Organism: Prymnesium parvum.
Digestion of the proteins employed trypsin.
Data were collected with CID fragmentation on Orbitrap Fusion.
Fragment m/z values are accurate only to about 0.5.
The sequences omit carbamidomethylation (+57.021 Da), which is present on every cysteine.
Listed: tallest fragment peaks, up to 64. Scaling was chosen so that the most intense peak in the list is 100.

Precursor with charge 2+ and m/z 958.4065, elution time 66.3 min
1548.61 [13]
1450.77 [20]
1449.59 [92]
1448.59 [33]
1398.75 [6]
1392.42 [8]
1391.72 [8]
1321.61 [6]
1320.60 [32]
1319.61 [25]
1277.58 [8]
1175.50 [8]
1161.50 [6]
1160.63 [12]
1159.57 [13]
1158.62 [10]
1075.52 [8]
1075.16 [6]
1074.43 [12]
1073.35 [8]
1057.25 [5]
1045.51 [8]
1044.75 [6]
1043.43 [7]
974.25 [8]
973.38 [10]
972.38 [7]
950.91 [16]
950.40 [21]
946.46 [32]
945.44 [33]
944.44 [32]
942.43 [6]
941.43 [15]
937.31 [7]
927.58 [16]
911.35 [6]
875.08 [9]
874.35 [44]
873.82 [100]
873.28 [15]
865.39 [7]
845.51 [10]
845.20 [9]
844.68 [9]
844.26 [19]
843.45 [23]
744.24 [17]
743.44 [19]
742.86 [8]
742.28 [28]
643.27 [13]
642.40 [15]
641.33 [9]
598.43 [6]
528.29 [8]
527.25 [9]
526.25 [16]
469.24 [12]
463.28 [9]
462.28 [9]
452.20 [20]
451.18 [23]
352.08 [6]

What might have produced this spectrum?
GNPTVECDVTTTDGM[Oxidation]FR, 99%

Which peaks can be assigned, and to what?
352.08 is b4-H2O, 451.18 is b5-H2O or y3-H2O, 469.24 is y3 or b5, 526.25 is y4, 598.43 is b6, 641.33 is y5, 742.28 is y6, 843.45 is y7, 873.28 is b8, 944.44 is y8, 972.38 is b9, 1043.43 is y9, 1045.51 is a10, 1073.35 is b10, 1158.62 is y10

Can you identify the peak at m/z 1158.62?
The ion y10 gives the peak at m/z 1158.62; it corresponds to the last 10 residues (DVTTTDGMFR), charge 1+.

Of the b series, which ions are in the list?
b6, b8, b9 and b10.

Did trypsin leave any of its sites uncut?
None.